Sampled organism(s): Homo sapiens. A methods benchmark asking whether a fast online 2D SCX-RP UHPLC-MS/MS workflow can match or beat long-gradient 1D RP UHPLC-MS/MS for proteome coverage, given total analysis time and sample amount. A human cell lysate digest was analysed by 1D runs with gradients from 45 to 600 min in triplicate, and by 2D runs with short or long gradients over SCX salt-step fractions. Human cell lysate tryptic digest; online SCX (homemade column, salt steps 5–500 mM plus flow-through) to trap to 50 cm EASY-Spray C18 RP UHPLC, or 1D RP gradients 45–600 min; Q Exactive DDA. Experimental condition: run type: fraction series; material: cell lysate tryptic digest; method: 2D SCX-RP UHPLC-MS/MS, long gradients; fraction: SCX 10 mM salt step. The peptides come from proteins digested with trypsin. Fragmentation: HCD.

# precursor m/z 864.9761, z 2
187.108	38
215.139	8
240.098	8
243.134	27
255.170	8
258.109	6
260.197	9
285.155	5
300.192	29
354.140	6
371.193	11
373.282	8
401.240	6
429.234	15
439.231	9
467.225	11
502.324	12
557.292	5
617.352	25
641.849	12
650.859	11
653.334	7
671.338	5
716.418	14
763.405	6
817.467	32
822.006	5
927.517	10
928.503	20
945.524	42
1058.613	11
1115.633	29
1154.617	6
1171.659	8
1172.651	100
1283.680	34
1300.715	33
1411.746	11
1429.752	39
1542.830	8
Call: SVIEQGGIQTVDQ(+0.98)LIK (99%)
Calculated monoisotopic mass: 1727.9305 Da
Precursor mass error: +4.1 ppm
Bond coverage: 13 of 15
Protein match: Programmed cell death 6-interacting protein (PDCD6IP, Q8WUM4)
Position in protein: 423-438
Matched peaks:
1172.651  y(11)+
945.524  y(8)+
1429.752  y(13)+
187.108  b(2)+
1283.680  y(12)-NH3+
1300.715  y(12)+
817.467  y(7)+
300.192  b(3)+
1115.633  y(10)+
243.134  int IE
617.352  y(5)+
928.503  y(8)-NH3+
429.234  b(4)+
716.418  y(6)+
641.849  y(12)-H2O++
502.324  y(4)+
371.193  int IEQ
1058.613  y(9)+
650.859  y(12)++
1411.746  y(13)-H2O+
927.517  y(8)-H2O+
260.197  y(2)+
373.282  y(3)+
1542.830  y(14)+
215.139  int IE-CO
240.098  int EQ-H2O
763.405  y(14)-NH3++
401.240  a(4)+
258.109  int EQ
671.338  b(7)+
557.292  b(5)+